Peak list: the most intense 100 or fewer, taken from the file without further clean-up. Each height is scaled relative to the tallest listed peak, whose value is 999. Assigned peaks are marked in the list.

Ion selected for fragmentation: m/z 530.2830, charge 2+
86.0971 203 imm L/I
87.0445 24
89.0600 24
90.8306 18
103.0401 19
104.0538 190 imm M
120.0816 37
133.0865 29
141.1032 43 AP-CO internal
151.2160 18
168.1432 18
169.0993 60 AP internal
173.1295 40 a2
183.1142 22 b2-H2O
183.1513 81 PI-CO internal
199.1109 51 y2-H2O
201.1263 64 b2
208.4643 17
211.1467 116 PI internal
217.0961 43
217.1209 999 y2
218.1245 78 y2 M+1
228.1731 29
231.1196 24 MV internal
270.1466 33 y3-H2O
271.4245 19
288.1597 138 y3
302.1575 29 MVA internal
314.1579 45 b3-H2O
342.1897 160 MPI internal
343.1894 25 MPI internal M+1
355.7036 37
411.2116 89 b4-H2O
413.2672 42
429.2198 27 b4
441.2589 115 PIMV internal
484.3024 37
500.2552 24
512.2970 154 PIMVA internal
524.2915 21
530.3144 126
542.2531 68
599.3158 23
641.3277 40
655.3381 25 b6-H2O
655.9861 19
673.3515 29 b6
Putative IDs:
#1 ISMPIMVAPT (prob. 0.99)
Modified residues: none | Chemical formula: C47H82N10O13S2 | Mass error: +1.0 ppm | Bonds covered: 5 of 9 | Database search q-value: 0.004 | Peptide ends: one end was not made by the enzyme | Residues the ladder does not order: I1-S2, M3-P4, I5-M6, P9-T10

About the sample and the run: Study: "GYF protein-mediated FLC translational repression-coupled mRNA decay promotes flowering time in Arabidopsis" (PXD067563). Source organism: Arabidopsis thaliana. Sample details: material: seedlings; time: 1 week old; genotype: gyf-1 complemented with pGYF1-GYF1-GFP; treatment: GFP-Trap pull-down; extract: GFP-Trap immunoprecipitate, on-bead digest. Enzymatic digestion was performed using trypsin. Data were collected with HCD fragmentation on Orbitrap Eclipse.